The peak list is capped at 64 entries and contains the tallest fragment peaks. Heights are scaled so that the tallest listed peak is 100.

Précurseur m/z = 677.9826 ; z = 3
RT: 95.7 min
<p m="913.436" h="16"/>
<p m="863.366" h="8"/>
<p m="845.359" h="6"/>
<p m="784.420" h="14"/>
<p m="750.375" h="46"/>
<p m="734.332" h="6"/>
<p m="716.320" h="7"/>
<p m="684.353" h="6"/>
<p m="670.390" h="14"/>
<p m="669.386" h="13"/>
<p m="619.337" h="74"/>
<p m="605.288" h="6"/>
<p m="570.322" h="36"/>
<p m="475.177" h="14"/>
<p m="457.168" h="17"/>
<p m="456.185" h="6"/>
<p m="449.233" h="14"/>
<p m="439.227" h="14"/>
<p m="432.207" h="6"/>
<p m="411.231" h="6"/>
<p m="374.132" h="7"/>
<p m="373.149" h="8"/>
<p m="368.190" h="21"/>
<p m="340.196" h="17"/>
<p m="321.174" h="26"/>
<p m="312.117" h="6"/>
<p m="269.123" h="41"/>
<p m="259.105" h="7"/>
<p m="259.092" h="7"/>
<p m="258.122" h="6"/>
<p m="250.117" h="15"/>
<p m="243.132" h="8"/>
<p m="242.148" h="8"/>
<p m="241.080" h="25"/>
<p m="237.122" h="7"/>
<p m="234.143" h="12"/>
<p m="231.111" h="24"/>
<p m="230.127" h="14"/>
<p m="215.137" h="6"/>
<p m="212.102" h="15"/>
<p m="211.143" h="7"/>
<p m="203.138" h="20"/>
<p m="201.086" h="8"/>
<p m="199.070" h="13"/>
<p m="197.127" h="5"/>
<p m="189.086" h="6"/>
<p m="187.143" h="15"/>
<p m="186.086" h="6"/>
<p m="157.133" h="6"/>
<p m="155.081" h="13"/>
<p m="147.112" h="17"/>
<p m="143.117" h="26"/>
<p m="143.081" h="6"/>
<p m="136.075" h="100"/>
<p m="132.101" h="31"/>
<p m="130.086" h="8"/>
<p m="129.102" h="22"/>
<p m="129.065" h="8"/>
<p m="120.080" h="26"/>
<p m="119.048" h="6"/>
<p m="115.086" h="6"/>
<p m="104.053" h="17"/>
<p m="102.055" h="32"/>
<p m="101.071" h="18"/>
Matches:
* QFDTLEEAANYMGIQSSK - confident, 99%
PTMs: none; Precursor error: +0.2 ppm; Matched intensity: 59%; Backbone bonds with an ion: 10 of 17; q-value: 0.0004; Precursor neutral mass: 2030.926 Da
Ion assignments:
<p m="913.436" h="16"/> = y_8+
<p m="863.366" h="8"/> = b_7+
<p m="845.359" h="6"/> = b_7-H2O+
<p m="784.420" h="14"/> = ?
<p m="750.375" h="46"/> = y_7+
<p m="734.332" h="6"/> = b_6+
<p m="716.320" h="7"/> = b_6-H2O+
<p m="684.353" h="6"/> = ?
<p m="670.390" h="14"/> = ?
<p m="669.386" h="13"/> = ?
<p m="619.337" h="74"/> = y_6+
<p m="605.288" h="6"/> = b_5+
<p m="570.322" h="36"/> = ?
<p m="475.177" h="14"/> = b_4-NH3+
<p m="457.168" h="17"/> = ?
<p m="456.185" h="6"/> = ?
<p m="449.233" h="14"/> = y_4+
<p m="439.227" h="14"/> = ?
<p m="432.207" h="6"/> = y_4-NH3+
<p m="411.231" h="6"/> = ?
<p m="374.132" h="7"/> = b_3-NH3+
<p m="373.149" h="8"/> = b_3-H2O+
<p m="368.190" h="21"/> = ?
<p m="340.196" h="17"/> = ?
<p m="321.174" h="26"/> = y_3+
<p m="312.117" h="6"/> = ?
<p m="269.123" h="41"/> = ?
<p m="259.105" h="7"/> = b_2-NH3+
<p m="259.092" h="7"/> = EE internal
<p m="258.122" h="6"/> = b_2-H2O+
<p m="250.117" h="15"/> = ?
<p m="243.132" h="8"/> = LE internal
<p m="242.148" h="8"/> = IQ internal
<p m="241.080" h="25"/> = EE-H2O internal
<p m="237.122" h="7"/> = ?
<p m="234.143" h="12"/> = y_2+
<p m="231.111" h="24"/> = ?
<p m="230.127" h="14"/> = ?
<p m="215.137" h="6"/> = TL internal
<p m="212.102" h="15"/> = ?
<p m="211.143" h="7"/> = ?
<p m="203.138" h="20"/> = ?
<p m="201.086" h="8"/> = EA internal
<p m="199.070" h="13"/> = ?
<p m="197.127" h="5"/> = TL-H2O internal
<p m="189.086" h="6"/> = ?
<p m="187.143" h="15"/> = TL-CO internal
<p m="186.086" h="6"/> = AN internal
<p m="157.133" h="6"/> = ?
<p m="155.081" h="13"/> = ?
<p m="147.112" h="17"/> = y_1+
<p m="143.117" h="26"/> = ?
<p m="143.081" h="6"/> = AA internal
<p m="136.075" h="100"/> = imm. Y
<p m="132.101" h="31"/> = ?
<p m="130.086" h="8"/> = y_1-NH3+
<p m="129.102" h="22"/> = y_1-H2O+
<p m="129.065" h="8"/> = ?
<p m="120.080" h="26"/> = imm. F
<p m="119.048" h="6"/> = ?
<p m="115.086" h="6"/> = AA-CO internal
<p m="104.053" h="17"/> = imm. M
<p m="102.055" h="32"/> = imm. E
<p m="101.071" h="18"/> = a_1+

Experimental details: Source species: Brugia malayi. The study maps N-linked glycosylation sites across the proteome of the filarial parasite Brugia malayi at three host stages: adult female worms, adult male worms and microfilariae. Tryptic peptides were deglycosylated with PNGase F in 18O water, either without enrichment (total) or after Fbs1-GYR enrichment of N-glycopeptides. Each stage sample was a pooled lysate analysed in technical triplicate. Experimental condition: material: whole worms; time: adult female; treatment: PNGase F deglycosylation in 18O water; extract: total tryptic peptides (no enrichment). Enzyme used for proteolysis: trypsin. The measurements used Q Exactive as the mass spectrometer and HCD for fragmentation.